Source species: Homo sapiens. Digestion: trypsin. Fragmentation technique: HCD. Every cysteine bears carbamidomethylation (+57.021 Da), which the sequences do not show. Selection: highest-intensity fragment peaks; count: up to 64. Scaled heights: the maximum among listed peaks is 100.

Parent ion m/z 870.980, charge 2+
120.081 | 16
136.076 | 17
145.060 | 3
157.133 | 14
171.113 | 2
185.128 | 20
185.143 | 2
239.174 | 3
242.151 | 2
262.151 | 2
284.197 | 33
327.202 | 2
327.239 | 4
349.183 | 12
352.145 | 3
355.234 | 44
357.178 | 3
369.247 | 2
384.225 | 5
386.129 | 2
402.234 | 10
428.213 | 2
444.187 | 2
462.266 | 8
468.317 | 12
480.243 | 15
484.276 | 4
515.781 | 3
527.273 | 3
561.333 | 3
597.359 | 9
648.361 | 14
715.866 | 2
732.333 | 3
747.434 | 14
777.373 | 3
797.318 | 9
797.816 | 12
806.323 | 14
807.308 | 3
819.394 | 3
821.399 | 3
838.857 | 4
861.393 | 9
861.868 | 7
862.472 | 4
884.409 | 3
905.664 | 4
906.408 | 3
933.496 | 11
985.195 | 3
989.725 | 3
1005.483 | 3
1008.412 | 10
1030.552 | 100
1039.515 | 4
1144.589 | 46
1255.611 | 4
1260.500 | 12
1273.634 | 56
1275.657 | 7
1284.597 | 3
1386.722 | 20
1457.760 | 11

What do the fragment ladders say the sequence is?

Converting the precursor at m/z 870.980 (2+) to neutral mass gives 1739.945 Da.

Stepping through the y ions from the C-terminus, beginning from water plus a proton (19.018):
y2 262.151: +243.133 = possibly D + K, or R + S
y3 349.183: +87.032 = S
y4 462.266: +113.083 = L/I
y5 561.333: +99.067 = V
y6 648.361: +87.028 = S
y7 747.434: +99.073 = V
y8 862.472: +115.038 = D
y9 933.496: +71.024 = A
y10 1030.552: +97.056 = P
y11 1144.589: +114.037 = N
y12 1273.634: +129.045 = E
y13 1386.722: +113.088 = L/I
y14 1457.760: +71.038 = A
Subtract the last y ion from the whole peptide (MH+): 283.19 = a gap, not read here

Starting from a proton (1.007), the b series reads from the N-terminus:
b2 185.128: +184.121 = possibly A + L/I
b3 284.197: +99.069 = V
b4 355.234: +71.037 = A
b5 468.317: +113.083 = L/I
b6 597.359: +129.042 = E

Putting the steps together: (184.121 Da)VALENPADVSVLS(243.133 Da). This is not a full sequence. L is written for L/I.

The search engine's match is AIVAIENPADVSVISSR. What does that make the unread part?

Gap 184.121 -> AI (184.121)
Gap 243.133 -> SR (243.133)
Whole peptide: calculated 1739.942 Da, measured 1739.945.

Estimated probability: 0.99
Assigned peaks:
a2 157.133
internal VA 171.113
b2 185.128
y2 262.151
b3 284.197
a4 327.239
y3 349.183
b4 355.234
internal IEN 357.178
internal AIEN 428.213
y4 462.266
b5 468.317
y10(2+) 515.781
y5 561.333
b6 597.359
y6 648.361
y7 747.434
y8 862.472
y9 933.496
y10 1030.552
y11 1144.589
y12-H2O 1255.611
y12 1273.634
y13 1386.722
y14 1457.760